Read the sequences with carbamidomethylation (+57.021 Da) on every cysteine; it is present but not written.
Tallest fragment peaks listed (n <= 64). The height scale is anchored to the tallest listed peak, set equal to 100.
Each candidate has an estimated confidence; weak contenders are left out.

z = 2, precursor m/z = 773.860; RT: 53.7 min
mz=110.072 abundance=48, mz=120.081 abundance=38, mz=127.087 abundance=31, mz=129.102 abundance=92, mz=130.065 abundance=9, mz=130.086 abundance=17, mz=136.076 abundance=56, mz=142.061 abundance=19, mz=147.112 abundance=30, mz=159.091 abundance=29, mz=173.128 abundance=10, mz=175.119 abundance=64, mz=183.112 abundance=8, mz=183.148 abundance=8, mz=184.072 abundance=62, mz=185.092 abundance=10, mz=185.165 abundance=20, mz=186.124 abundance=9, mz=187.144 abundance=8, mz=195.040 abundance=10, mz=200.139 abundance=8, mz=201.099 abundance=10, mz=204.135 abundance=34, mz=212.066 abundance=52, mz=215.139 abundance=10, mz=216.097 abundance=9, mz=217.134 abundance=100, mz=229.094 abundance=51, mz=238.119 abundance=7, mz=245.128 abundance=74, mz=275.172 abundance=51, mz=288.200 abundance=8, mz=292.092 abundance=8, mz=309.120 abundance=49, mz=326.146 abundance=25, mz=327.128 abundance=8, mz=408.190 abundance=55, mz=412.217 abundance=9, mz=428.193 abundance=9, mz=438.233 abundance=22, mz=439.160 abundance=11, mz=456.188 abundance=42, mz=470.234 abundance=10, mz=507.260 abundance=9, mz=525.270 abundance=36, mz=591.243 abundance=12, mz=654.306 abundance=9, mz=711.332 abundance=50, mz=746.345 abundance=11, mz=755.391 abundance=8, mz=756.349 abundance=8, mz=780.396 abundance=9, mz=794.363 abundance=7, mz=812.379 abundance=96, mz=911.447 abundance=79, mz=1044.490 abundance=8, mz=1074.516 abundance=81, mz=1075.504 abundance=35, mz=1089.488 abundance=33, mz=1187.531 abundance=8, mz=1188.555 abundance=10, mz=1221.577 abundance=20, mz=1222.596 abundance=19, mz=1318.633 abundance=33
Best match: NNPFYVTGESYAGK
Probability: 99%
Modified residues: none
Molecular formula: C70H99N17O23
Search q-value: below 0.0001
Protein: Carboxypeptidase (DPMN_057838, A0A9D4C0Z6)
Residues: 197-210
Organism: Dreissena polymorpha
Residues whose order the peaks leave open: none
Fragment ions:
120.08: immonium F
129.10: y1-H2O+
130.09: y1-NH3+
136.08: immonium Y
147.11: y1+
186.12: y2-H2O+
201.10: a2+
204.14: y2+
212.07: b2-NH3+
217.13: int. PF-CO
229.09: b2+
245.13: int. PF
275.17: y3+
309.12: b3-NH3+
326.15: b3+
408.19: int. PFY
438.23: y4+
456.19: b4-NH3+
507.26: y5-H2O+
525.27: y5+
654.31: y6+
711.33: y7+
794.36: y8-H2O+
812.38: y8+
911.45: y9+
1074.52: y10+
1221.58: y11+
1318.63: y12+

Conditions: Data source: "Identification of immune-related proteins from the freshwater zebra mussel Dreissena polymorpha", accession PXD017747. The sample originates from Dreissena polymorpha. Peptides were produced with trypsin as the protease. MS instrument: Q Exactive HF.